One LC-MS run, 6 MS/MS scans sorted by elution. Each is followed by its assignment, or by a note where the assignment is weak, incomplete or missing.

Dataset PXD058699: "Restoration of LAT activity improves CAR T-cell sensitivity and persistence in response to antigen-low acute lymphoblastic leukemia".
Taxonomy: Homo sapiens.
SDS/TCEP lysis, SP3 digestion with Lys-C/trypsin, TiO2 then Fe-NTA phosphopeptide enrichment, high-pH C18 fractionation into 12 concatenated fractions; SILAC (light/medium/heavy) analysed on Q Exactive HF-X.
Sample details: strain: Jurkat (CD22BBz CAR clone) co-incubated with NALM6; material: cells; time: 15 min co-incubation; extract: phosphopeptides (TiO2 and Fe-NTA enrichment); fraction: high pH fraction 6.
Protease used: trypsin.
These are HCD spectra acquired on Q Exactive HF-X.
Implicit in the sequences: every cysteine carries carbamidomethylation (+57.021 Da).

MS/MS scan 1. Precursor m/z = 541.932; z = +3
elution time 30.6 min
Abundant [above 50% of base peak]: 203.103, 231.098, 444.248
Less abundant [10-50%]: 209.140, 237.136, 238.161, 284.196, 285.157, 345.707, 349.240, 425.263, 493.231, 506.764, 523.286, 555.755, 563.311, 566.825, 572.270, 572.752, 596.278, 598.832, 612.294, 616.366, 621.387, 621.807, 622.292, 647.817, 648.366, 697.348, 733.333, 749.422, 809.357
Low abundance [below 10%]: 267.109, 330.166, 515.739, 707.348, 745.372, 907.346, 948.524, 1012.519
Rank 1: TEVALAK[Label:2H(4)]DM[Oxidation]ES[Phospho]PTK[Label:2H(4)]
Probability correct: 90%
Also possible: none
Fragment annotation:
  203.103 a(2)
  231.098 b(2)
  598.832 y(11)-H3PO4++
  648.366 y(12)-H3PO4++
  506.764 y(9)-H3PO4++
  349.240 y(3)
  647.817 y(11)++
  563.311 y(10)-H3PO4++
  612.294 y(10)++
  284.196 internal VAL
  697.348 y(12)++
  555.755 y(9)++
  1012.519 y(9)-H3PO4
  330.166 b(3)
  907.346 y(7)

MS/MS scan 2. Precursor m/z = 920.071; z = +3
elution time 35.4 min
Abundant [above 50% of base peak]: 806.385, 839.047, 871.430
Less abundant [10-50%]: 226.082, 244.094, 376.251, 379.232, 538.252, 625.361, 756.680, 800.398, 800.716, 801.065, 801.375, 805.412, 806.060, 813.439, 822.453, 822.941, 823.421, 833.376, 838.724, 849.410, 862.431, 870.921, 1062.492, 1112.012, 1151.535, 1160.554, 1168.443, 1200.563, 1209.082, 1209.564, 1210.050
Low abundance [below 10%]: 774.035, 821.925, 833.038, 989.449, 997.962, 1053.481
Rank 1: ENPPVEDSS[Phospho]DEDDK[Label:2H(4)]R[Label:13C(6)]NQGNLYDK[Label:2H(4)]
Probability correct: 45%
Also possible: ENPPVEDS[Phospho]SDEDDK[Label:2H(4)]R[Label:13C(6)]NQGNLYDK[Label:2H(4)] (prob. 45%)
Fragment annotation for the first candidate:
  839.047 y(21)+++
  1160.554 y(20)-H3PO4++
  244.094 b(2)
  625.361 y(10)++
  862.431 y(14)++
  226.082 b(2)-H2O
  1209.082 y(21)-H3PO4++
  538.252 internal PPVED
  1062.492 y(18)-H3PO4++
  823.421 y(7)-H2O
  1112.012 y(19)-H3PO4++
  997.962 y(17)-H3PO4++
  989.449 y(16)++

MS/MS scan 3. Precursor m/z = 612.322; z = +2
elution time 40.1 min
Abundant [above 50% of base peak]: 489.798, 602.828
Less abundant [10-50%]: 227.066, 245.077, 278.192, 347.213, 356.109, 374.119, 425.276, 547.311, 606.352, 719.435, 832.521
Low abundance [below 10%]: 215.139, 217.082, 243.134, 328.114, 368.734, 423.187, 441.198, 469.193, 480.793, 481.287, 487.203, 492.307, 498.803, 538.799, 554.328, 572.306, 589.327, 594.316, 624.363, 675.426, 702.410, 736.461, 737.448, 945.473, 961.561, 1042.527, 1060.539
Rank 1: S[Phospho]SPVHIIATSK[Label:2H(4)]
Probability correct: 25%
Also possible: SS[Phospho]PVHIIATSK[Label:2H(4)] (prob. 15%)
Fragment annotation for the first candidate: nothing assigned

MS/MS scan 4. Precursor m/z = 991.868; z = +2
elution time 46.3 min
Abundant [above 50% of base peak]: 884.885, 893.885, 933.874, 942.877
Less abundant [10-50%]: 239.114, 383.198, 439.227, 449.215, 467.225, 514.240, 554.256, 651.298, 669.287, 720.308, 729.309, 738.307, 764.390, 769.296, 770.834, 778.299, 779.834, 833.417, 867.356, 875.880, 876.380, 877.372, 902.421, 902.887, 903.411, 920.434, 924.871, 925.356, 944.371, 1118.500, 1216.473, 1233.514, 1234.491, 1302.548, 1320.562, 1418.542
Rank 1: DLTHSDS[Phospho]ESS[Phospho]LHMSDR[Label:13C(6)]
Probability correct: 70%
Also possible: DLTHSDS[Phospho]ES[Phospho]SLHMSDR[Label:13C(6)] (prob. 25%)
Fragment annotation for the first candidate:
  942.877 prec-H3PO4++
  651.298 y(5)
  669.287 b(6)
  867.356 b(8)-H3PO4
  514.240 y(4)
  383.198 y(3)
  467.225 b(4)
  925.356 y(15)-H2O++
  554.256 b(5)
  1216.473 y(10)-H3PO4
  920.434 y(8)-H3PO4
  738.307 b(7)-H3PO4
  1418.542 y(12)-H3PO4
  449.215 b(4)-H2O
  764.390 y(6)
  439.227 a(4)
  778.299 y(13)-H3PO4++

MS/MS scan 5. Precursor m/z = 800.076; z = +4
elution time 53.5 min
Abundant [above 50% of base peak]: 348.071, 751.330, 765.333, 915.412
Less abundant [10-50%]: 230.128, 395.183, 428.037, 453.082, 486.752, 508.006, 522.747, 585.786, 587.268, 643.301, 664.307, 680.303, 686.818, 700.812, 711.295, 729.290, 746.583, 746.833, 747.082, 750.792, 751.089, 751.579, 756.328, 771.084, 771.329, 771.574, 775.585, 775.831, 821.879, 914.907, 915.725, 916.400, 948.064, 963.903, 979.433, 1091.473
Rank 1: WAHDK[Label:2H(4)]FS[Phospho]GEEGEIEDDES[Phospho]GTENR[Label:13C(6)]EEK[Label:2H(4)]
Probability correct: 75%
Also possible: WAHDK[Label:2H(4)]FS[Phospho]GEEGEIEDDESGT[Phospho]ENR[Label:13C(6)]EEK[Label:2H(4)] (prob. 10%)
Fragment annotation for the first candidate:
  915.412 y(16)-H3PO4++ iso1
  765.333 y(13)-H3PO4++
  775.831 prec-H3PO4++++ iso1
  821.879 y(14)-H3PO4++
  914.907 y(16)-H3PO4++
  700.812 y(12)-H3PO4++
  585.786 y(10)-H3PO4++
  775.585 prec-H3PO4++++
  680.303 b(12)-H3PO4++
  643.301 y(11)-H3PO4++
  916.400 b(16)-H3PO4++
  587.268 b(10)-H3PO4++
  522.747 b(9)-H3PO4++
  230.128 a(2)
  729.290 b(12)++
  486.752 y(8)++
  963.903 y(16)++
  979.433 y(17)-H3PO4++
  395.183 b(3)

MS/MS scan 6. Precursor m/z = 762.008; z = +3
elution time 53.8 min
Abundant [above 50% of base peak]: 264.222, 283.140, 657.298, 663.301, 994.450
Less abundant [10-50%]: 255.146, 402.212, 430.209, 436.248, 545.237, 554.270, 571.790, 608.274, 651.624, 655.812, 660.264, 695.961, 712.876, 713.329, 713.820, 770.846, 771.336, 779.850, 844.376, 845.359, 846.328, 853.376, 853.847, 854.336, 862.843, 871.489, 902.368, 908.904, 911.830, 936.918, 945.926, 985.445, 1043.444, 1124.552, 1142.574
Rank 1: VVPGQFDDADSS[Phospho]DSENR[Label:13C(6)]DLK[Label:2H(4)]
Probability correct: 45%
Also possible: VVPGQFDDADS[Phospho]SDSENR[Label:13C(6)]DLK[Label:2H(4)] (prob. 45%)
Fragment annotation for the first candidate:
  264.222 y(2)
  994.450 y(18)-H3PO4++
  283.140 internal PGQ
  545.237 internal PGQFD
  945.926 y(17)-H3PO4++
  695.961 y(18)+++
  660.264 internal PGQFDD
  871.489 y(7)
  853.376 y(15)-H3PO4++
  436.248 y(7)++
  1142.574 y(10)-H3PO4
  1043.444 y(18)++
  571.790 y(10)-H3PO4++
  771.336 y(13)++
  902.368 y(15)++
  779.850 y(14)-H3PO4++
  713.820 y(12)++
  430.209 internal PGQF